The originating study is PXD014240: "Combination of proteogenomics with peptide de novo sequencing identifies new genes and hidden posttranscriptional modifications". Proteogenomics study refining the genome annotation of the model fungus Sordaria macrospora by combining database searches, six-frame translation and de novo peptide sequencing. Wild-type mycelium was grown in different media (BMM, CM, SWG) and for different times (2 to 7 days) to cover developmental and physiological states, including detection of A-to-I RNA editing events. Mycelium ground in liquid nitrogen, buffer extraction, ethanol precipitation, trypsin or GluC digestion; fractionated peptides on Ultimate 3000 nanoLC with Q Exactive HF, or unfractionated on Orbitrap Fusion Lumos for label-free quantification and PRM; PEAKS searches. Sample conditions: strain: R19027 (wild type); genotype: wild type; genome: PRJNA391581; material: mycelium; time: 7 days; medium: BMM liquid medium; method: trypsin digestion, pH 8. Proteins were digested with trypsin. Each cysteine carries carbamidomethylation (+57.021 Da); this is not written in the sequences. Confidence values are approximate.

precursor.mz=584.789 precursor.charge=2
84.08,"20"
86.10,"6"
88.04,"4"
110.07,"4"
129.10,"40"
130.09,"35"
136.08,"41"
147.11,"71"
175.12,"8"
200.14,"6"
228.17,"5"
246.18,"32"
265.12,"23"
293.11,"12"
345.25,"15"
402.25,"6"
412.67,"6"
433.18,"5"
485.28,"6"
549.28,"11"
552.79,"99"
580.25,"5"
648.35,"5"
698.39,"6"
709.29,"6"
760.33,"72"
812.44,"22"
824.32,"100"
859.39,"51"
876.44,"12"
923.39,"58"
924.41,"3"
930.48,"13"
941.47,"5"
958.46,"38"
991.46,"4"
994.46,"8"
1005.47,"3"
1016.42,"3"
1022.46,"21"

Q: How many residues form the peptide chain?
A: Its length is 9 residues.

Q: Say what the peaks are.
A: {"84.08": "imm. K-NH3", "88.04": "imm. D", "129.10": "y1-H2O", "130.09": "y1-NH3", "147.11": "y1", "228.17": "y2-H2O", "246.18": "y2", "345.25": "y3", "412.67": "b6²⁺", "433.18": "b3", "552.79": "p-CH4SO²⁺", "580.25": "b4", "709.29": "b5", "760.33": "b6-CH4SO", "824.32": "b6", "859.39": "b7-CH4SO", "923.39": "b7", "958.46": "b8-CH4SO", "994.46": "y8-H2O", "1022.46": "b8"}

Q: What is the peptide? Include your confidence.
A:
1. RM[Oxidation]EFEDVVK 99%
Likely also present: YENNVM[Oxidation]NIR/2 at m/z 584.77, with y1 175.12, b2 293.11, y3 402.25, y4 549.28, y5 648.35, y7 876.44, y8 1005.47